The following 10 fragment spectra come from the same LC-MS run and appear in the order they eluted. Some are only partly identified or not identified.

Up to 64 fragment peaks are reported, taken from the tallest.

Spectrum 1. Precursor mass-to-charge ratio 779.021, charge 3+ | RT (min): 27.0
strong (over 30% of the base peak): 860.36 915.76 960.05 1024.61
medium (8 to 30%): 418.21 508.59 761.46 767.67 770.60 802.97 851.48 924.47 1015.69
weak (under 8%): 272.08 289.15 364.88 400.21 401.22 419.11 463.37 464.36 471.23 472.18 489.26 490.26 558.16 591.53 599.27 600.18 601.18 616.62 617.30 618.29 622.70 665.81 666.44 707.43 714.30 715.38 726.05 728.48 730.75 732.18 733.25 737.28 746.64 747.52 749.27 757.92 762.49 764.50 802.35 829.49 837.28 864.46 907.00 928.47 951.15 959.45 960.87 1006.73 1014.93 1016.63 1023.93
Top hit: no reliable match

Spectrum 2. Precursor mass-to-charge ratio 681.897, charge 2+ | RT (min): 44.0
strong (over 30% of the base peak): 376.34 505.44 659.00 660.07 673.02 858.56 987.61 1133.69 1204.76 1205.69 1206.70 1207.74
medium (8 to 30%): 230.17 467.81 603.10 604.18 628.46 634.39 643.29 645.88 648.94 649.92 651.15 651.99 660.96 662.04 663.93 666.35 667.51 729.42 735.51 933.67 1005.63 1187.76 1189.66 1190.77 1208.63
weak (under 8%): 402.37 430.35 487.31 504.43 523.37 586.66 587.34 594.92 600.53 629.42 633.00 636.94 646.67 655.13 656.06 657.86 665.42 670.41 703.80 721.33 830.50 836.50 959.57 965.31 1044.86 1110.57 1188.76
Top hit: unidentified

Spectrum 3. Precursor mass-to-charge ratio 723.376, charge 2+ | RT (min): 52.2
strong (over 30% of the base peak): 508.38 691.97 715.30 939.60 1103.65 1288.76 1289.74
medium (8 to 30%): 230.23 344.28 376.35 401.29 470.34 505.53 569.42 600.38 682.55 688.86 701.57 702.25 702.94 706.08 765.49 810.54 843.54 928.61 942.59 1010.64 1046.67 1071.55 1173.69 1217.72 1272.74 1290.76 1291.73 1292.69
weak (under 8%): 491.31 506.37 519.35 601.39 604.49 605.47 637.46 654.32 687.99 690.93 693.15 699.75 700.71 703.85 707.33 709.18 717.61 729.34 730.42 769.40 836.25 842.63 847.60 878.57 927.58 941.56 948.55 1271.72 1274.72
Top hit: unassigned

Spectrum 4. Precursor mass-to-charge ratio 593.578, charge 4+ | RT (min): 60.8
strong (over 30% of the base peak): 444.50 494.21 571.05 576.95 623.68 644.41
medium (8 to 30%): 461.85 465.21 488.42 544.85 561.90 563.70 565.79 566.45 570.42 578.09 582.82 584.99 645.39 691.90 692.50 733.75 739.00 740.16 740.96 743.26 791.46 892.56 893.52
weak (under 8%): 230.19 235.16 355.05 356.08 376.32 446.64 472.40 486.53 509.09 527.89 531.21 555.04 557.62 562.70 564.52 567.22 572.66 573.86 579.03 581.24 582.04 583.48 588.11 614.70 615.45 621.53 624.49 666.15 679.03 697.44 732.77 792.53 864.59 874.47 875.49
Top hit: no confident match

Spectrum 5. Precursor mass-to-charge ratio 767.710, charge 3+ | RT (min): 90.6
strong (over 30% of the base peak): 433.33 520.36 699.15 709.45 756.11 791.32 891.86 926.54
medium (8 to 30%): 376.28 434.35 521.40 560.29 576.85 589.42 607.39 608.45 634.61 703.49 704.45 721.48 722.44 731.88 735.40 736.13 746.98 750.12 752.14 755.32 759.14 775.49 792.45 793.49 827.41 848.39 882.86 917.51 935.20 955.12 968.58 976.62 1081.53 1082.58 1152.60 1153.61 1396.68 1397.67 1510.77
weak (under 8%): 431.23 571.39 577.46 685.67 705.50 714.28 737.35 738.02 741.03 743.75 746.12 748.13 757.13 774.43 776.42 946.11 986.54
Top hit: no reliable match

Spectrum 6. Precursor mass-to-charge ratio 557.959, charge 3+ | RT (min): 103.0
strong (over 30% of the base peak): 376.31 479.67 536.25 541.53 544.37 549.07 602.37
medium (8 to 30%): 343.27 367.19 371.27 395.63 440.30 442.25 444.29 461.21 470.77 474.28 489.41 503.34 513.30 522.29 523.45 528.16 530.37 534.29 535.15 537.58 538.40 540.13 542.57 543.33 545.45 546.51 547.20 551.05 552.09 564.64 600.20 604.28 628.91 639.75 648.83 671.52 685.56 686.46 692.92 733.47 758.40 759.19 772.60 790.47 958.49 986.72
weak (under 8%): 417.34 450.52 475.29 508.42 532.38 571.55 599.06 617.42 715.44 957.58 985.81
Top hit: unknown

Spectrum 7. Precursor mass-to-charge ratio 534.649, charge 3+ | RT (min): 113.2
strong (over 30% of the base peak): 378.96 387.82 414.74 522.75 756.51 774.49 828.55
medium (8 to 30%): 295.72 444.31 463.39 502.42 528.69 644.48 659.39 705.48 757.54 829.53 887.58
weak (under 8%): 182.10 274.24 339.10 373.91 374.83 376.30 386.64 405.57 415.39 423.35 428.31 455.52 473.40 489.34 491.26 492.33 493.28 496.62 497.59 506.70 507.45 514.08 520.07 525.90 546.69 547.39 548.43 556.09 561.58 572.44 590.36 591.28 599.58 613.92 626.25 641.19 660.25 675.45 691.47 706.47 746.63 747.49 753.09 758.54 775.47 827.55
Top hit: unidentified

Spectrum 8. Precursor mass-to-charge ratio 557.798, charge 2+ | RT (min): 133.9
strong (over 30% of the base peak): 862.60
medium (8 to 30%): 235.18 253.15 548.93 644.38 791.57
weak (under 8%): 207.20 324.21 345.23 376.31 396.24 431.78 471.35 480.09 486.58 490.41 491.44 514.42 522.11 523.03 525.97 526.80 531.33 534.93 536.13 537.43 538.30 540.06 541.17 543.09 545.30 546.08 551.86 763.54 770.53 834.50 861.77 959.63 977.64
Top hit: not identified

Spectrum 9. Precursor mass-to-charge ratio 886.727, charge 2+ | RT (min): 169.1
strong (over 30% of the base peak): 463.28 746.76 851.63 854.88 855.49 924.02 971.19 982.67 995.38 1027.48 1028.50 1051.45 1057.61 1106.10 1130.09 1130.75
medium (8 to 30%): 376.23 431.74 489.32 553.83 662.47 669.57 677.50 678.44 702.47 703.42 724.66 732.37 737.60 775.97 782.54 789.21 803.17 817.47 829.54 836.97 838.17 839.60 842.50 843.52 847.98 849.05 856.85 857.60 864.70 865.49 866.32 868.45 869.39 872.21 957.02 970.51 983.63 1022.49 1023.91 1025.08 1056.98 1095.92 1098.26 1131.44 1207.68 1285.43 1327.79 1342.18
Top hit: unidentified

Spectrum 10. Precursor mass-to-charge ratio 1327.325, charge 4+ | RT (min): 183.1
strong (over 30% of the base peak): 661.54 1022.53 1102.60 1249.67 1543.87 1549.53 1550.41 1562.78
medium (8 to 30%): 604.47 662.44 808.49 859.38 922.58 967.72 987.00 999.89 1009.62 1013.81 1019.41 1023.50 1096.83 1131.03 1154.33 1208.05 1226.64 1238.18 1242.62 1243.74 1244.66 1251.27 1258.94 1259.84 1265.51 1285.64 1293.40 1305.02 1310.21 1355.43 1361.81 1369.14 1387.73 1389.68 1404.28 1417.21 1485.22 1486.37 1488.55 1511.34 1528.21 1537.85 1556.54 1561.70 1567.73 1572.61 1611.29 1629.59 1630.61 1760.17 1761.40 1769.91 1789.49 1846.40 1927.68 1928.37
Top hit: none found

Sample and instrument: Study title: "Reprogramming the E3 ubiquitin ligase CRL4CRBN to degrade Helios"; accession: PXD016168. The material is from Homo sapiens. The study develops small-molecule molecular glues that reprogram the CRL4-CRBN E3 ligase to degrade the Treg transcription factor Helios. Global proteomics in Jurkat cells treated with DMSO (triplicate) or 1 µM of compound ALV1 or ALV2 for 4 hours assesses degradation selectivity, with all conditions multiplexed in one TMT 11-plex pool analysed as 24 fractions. Experimental condition: run type: fraction series; strain: Jurkat; material: cells; health: T-cell acute lymphoblastic leukemia cell line; time: 4 hours; tmt channels: vehicle (DMSO) x3, ALV1 1 µM, ALV2 1 µM; fraction: 21. The peptides come from proteins digested with trypsin. Data were collected with CID fragmentation on Orbitrap Fusion Lumos. Fragment tolerance: 0.5 m/z.